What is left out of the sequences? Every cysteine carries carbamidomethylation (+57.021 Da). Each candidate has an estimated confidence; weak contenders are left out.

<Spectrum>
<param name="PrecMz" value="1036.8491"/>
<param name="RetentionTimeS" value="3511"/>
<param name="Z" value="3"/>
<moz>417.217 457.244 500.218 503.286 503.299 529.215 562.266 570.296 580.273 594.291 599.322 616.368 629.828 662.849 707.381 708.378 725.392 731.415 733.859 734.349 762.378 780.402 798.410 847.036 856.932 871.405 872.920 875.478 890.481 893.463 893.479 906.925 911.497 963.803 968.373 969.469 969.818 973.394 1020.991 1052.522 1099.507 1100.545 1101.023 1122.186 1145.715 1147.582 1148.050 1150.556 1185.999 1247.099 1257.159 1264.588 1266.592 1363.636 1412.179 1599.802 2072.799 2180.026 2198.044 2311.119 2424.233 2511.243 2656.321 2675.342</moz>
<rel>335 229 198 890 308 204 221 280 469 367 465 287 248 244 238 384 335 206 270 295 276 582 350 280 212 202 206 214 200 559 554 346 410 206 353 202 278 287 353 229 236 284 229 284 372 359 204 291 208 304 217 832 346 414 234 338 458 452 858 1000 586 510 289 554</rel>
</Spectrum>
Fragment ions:
503.286 y(4)
616.368 y(5) +I
1150.556 y(10)
1264.588 y(11) +N
1363.636 y(12) +V
871.405 y(15)^2+ +NYT
906.925 y(16)^2+ +A
2198.044 y(20)
1099.507 y(20)^2+
2311.119 y(21) +L
2424.233 y(22) +I
2511.243 y(23) +S
798.410 b(7)
911.497 b(8) +L
2180.026 y(20)-18
1247.099 y(23)-18^2+
2656.321 y(24)-18
417.217 b(4)-18
580.273 b(5)-18
780.402 b(7)-18
893.479 b(8)-18
Proposed sequence: SVTFYSILGTQVANYTVNM[Oxidation]NSGEINIEK (prob. 0.90)
Chemical formula: C136H214N34O47S
Calculated mass: 3107.5121 Da
Explained intensity: 45%
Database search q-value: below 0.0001
Precursor neutral mass: 3107.525 Da
Order not fixed by the main ion series: S1-Y5, G9-V12, N14-T16, M19-E23, N25-K28

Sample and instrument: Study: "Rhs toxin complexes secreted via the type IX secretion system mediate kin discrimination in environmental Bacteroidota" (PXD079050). The sample originates from Chryseobacterium nematophagum. The sample: material: culture supernatant (secreted proteins); genotype: wild type; time: overnight culture; extract: TCA precipitation. Digestion: trypsin. Instrument used: timsTOF HT.